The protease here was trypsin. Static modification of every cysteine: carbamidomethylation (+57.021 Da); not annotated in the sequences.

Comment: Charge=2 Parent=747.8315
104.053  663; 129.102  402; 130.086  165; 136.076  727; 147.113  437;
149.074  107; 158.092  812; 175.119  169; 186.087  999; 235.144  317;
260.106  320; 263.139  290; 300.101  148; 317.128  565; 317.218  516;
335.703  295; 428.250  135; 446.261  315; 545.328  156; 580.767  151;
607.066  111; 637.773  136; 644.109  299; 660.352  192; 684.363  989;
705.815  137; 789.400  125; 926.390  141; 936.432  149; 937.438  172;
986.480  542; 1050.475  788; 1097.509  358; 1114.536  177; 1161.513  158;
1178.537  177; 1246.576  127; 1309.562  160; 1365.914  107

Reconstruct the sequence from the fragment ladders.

Charge 2+ and m/z 747.8315 put the neutral mass of the precursor at 1493.648 Da.

y ladder from the C-terminus, baseline water + proton = 19.018:
y1 147.113: +128.095 = K
y3 317.218: +170.105 = a gap that may be A + V, or G + L/I (this step gives no order)
y4 446.261: +129.043 = E
y5 545.328: +99.067 = V
y6 660.352: +115.024 = D
y7 789.400: +129.048 = E
y8 936.432: +147.032 = M(+15.99)
y9 1050.475: +114.043 = N
y10 1178.537: +128.062 = Q
What is left from the last y ion to MH+: 316.12 = a gap that may be C(+57.02) + R (this step gives no order)

b fragments, read from the N-terminus, starting with one proton (1.007):
b2 186.087: +185.080 = a gap that may be A + N, or G + Q (this step gives no order)
b3 317.128: +131.041 = M

These singly charged ions give only part of the sequence: <gap 185.080>MQNM[+15.9949]EDVE<gap 170.105>K.

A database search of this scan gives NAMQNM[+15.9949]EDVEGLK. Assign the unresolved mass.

185.080: NA, 185.080 by calculation
170.105: GL, 170.106 by calculation
Its calculated mass is 1493.649 Da, and the precursor gives 1493.648.

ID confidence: near certain
Identified fragments: 104.05 -> Imm-M; 129.10 -> y(1)-H2O; 130.09 -> y(1)-NH3; 147.11 -> y(1); 158.09 -> a(2); 186.09 -> b(2); 260.11 -> internal MQ; 300.10 -> b(3)-NH3; 317.13 -> b(3); 317.22 -> y(3); 428.25 -> y(4)-H2O; 446.26 -> y(4); 545.33 -> y(5); 580.77 -> y(10)-H2O²⁺; 660.35 -> y(6); 789.40 -> y(7); 936.43 -> y(8); 937.44 -> y(8) isotope; 986.48 -> y(9)-CH4SO; 1050.48 -> y(9); 1114.54 -> y(10)-CH4SO; 1161.51 -> y(10)-NH3; 1178.54 -> y(10)